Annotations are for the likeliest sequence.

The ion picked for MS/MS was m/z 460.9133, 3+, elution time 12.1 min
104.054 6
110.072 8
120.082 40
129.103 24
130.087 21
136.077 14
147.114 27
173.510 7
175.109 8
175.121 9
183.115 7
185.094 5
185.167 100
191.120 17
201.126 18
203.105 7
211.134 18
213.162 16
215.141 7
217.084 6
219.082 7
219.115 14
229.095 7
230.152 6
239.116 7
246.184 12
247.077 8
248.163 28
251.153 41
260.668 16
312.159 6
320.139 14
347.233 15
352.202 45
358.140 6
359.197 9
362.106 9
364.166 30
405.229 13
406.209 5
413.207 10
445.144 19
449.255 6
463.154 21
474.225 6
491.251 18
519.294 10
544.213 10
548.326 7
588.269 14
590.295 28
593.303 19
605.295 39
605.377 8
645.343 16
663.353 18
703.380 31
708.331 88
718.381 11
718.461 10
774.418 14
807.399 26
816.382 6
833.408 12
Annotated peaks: 110.072 = imm. H | 129.103 = y1-H2O | 130.087 = y1-NH3 | 147.114 = y1 | 230.152 = y2-H2O | 248.163 = y2 | 251.153 = b2 | 312.159 = internal PVD | 352.202 = b3 | 358.140 = internal NNE | 359.197 = y3-H2O | 413.207 = internal TPVD | 449.255 = b4 | 474.225 = y4-NH3 | 491.251 = y4 | 548.326 = b5 | 588.269 = y5-NH3 | 605.295 = y5 | 645.343 = b6-H2O | 663.353 = b6 | 718.381 = y6 | 816.382 = y7-NH3 | 833.408 = y7
Potential peptides:
1. LHTPVDLNNETK (0.99)
Modifications: none | Formula: C59H97N17O21 | Share of listed intensity explained: 35% | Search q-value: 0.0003 | Protein match: 5-methyltetrahydropteroyltriglutamate--homocysteine methyltransferase (MET6, P05694) | Position in protein: 338-349 | Precursor neutral mass: 1379.718 Da | Order not shown by the fragments: L1-H2, N9-E10

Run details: The sample originates from Saccharomyces cerevisiae. Digestion protease: trypsin. Fragment ions were generated by HCD.